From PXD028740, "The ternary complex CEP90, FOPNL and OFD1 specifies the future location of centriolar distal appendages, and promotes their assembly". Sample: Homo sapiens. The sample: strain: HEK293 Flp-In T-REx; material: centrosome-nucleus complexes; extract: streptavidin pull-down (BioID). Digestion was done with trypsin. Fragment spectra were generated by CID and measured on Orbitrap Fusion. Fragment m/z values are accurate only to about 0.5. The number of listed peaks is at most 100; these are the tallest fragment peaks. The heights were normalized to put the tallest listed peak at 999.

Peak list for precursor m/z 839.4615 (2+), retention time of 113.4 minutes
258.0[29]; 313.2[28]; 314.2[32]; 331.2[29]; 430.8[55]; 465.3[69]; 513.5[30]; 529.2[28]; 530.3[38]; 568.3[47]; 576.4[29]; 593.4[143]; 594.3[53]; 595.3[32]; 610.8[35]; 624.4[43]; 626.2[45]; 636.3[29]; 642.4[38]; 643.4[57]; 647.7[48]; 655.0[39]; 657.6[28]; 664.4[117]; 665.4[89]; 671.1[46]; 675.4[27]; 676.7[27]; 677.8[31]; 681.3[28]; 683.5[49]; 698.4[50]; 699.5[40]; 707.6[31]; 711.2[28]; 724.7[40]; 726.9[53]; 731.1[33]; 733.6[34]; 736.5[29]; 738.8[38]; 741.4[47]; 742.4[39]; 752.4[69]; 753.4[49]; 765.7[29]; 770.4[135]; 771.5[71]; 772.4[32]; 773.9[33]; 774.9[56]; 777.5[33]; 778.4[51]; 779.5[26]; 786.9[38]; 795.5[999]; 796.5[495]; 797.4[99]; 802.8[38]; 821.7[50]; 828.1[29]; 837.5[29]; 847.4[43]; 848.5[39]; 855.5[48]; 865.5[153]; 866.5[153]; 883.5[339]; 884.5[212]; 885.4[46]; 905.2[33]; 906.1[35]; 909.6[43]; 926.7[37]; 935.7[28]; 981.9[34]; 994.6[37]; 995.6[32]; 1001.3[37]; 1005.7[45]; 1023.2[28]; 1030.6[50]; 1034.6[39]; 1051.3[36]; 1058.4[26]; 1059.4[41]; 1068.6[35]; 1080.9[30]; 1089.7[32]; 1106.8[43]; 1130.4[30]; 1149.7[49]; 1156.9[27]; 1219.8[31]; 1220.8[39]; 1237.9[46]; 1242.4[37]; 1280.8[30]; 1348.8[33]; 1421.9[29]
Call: LAEGTGLQIPPAAQQAL (prob. 99%)
Mods: none
Mass error: -0.8 ppm
Share of listed intensity explained: 48%
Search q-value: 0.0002
Protein: RNA-binding protein 39 (RBM39, Q14498)
Residues: 363-379
Measured neutral mass: 1676.908 Da
Specificity: one end was not made by the enzyme
Order taken from the database: L1-G6, P11-A12, Q15-L17
Marked peaks:
y3 331.2
y5 530.3
y7 698.4
y8 795.5
y11 1149.7
b6 529.2
b7 642.4
b8 770.4
b9 883.5
b13 1219.8
y3-H2O 313.2
y8-NH3 778.4
b7-H2O 624.4
b8-H2O 752.4
b9-H2O 865.5
b9-NH3 866.5
b8 iso1 771.5
y8-NH3 iso1 779.5
y8 iso1 796.5
b9 iso1 884.5